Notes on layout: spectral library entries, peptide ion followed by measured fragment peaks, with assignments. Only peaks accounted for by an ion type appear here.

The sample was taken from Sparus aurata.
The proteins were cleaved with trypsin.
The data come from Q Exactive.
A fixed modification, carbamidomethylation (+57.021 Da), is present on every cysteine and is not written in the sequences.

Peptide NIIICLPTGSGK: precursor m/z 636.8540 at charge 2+
129.102	399	y1-H2O
130.086	138	y1-NH3
147.112	291	y1
200.138	999	a2
204.133	59	y2
211.107	66	b2-NH3
228.133	686	b2
341.216	235	b3
387.204	87	int IIC
528.276	74	y6-H2O
546.285	515	y6
659.365	122	y7
819.398	240	y8
932.481	267	y9
1045.567	237	y10
Confidence: firm